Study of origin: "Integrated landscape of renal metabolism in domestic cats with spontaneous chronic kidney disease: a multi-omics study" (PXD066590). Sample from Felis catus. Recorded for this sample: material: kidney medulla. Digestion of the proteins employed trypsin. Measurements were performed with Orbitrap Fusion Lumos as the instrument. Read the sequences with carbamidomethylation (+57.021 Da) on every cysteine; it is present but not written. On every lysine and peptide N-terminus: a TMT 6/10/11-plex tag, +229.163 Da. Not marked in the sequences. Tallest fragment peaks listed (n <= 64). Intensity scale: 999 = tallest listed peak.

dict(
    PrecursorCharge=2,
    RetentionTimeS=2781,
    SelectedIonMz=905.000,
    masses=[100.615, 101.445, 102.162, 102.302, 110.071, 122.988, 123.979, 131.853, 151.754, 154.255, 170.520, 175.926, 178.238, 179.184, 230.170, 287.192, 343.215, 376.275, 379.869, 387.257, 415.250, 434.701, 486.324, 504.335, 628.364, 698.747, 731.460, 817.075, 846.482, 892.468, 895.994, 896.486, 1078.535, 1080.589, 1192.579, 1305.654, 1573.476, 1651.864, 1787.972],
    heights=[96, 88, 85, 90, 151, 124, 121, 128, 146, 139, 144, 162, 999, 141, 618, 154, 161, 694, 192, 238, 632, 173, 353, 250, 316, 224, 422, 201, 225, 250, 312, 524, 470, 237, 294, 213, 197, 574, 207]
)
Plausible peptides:
  GQVNTYADNLQK [0.99]
Modifications: only the fixed ones
Molecular formula: C73[13C]8H131N19[15N]2O25
Monoisotopic mass: 1807.9834 Da
Matched intensity: 58%
Cleavages seen: 10 of 11
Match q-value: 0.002
Protein: Apolipoprotein A-IV (APOA4, M3W955)
Species: Felis catus
Order not shown by the fragments: V3-N4
What each peak is:
- 230.170: intact tag
- 287.192: b1
- 376.275: y1
- 387.257: a2
- 415.250: b2
- 486.324: a3
- 504.335: y2
- 628.364: b4
- 731.460: y4
- 846.482: y5
- 892.468: b6
- 895.994: precursor-18^2
- 896.486: precursor-17^2
- 1078.535: b8
- 1080.589: y7
- 1192.579: b9
- 1305.654: b10